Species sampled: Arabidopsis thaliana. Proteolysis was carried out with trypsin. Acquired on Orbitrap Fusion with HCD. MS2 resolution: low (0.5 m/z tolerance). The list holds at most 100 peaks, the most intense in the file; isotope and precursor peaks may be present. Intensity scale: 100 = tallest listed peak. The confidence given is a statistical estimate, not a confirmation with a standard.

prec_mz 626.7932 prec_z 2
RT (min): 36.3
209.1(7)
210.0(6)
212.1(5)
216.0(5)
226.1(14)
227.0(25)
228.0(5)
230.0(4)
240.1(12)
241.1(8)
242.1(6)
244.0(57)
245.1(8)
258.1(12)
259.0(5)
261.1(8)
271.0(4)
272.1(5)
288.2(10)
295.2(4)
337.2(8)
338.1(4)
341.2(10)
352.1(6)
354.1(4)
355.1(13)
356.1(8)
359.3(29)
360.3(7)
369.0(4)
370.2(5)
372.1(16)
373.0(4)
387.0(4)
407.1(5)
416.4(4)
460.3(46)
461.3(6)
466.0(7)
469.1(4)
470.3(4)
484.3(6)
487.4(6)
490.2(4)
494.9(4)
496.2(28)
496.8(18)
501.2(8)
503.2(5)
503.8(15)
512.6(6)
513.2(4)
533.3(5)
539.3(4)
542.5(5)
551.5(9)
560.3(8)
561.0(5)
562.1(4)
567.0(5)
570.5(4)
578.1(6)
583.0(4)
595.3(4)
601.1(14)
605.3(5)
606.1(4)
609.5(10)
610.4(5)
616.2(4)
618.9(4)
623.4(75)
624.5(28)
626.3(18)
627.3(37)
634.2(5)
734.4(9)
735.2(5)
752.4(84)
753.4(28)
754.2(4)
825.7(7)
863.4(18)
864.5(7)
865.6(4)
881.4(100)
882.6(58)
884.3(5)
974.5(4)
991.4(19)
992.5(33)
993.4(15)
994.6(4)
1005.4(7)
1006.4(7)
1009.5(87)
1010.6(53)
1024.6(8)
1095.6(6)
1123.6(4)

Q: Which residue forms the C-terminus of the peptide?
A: R, that is, arginine.

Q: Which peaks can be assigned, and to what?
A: y2 288.2, y3 359.3, y4 460.3, y5 623.4, y6 752.4, y7 881.4, y8 1009.5, b2 244.0, b3 372.1, b4 501.2, y3-H2O 341.2, y5-H2O 605.3, y6-H2O 734.4, y7-H2O 863.4, y8-H2O 991.4, y8-NH3 992.5, y9-H2O^2+ 560.3, b2-H2O 226.1, b2-NH3 227.0, b3-H2O 354.1, b3-NH3 355.1, a2 216.0, y3 13C 360.3, b3 13C 373.0, y4 13C 461.3, y5 13C 624.5, y6-H2O 13C 735.2, y6 13C 753.4, y7 13C 882.6, y8-NH3 13C 993.4, y8 13C 1010.6

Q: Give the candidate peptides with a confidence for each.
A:
- DQQEEYTALR, probability 99%

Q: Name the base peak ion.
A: The annotation at m/z 881.4 is y7, which stands for the last 7 residues (EEYTALR), charge 1+.